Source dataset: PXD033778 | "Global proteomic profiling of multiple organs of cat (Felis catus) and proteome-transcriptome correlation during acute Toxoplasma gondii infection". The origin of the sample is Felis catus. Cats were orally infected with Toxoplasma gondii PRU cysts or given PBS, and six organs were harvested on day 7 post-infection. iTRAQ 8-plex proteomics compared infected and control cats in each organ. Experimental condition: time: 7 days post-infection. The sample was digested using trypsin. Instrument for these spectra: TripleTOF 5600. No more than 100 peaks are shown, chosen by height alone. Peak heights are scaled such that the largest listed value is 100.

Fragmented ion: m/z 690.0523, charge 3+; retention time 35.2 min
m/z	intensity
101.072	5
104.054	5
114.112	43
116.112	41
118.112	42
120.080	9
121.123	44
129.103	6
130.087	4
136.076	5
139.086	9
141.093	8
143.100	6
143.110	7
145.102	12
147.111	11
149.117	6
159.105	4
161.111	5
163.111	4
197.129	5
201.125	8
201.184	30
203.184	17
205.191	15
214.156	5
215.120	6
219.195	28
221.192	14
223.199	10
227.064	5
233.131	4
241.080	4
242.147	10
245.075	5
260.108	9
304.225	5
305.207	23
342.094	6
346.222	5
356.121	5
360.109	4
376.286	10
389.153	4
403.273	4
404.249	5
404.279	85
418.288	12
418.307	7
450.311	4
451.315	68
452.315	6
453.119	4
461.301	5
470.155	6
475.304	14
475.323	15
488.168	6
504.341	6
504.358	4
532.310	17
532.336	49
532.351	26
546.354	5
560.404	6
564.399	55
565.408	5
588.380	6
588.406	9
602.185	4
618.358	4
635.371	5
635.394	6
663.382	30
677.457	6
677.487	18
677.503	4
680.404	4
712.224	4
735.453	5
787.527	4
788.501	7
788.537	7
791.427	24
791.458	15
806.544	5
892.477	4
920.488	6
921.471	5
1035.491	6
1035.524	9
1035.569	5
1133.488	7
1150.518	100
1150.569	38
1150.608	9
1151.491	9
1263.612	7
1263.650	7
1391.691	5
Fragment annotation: 451.315 y1 +K(+304.21), 564.399 y2 +L, 677.487 y3 +L, 403.273 y4++ +Q, 404.279 b1 +(+304.21)-V, 532.336 b2 +Q, 663.382 b3 +M, 791.427 b4 +Q, 920.488 b5 +E, 1035.524 b6 +D, 1150.518 b7 +D, 1263.612 b8 +I, 1391.691 b9 +Q, 787.527 y4-H2O, 788.501 y4-NH3, 1133.488 b7-NH3, 376.286 a1, 504.341 a2, 635.394 a3, 892.477 a5, 214.156 internal IQ-CO, 227.064 internal ED-H2O, 242.147 internal IQ, 245.075 internal ED, 101.072 Imm-Q, 104.054 Imm-M, 114.112 tag reporter, 116.112 tag reporter, 118.112 tag reporter, 121.123 tag reporter, 452.315 y1 iso1
Candidate: (+304.21)-VQMQEDDIQLLK(+304.21)
Est. probability: 99%
PTMs: an iTRAQ 8-plex tag on the N-terminus and an iTRAQ 8-plex tag on K12 | Formula: C76[13C]14H154N22[15N]2O28S | Intensity explained: 54% | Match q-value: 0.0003 | From protein: EMAP like 1 (AGAP3, A0ABI7ZEF6) | Location: 227-238 | Organism: Felis catus | Measured neutral mass: 2067.135 Da | Order not fixed by the main ion series: none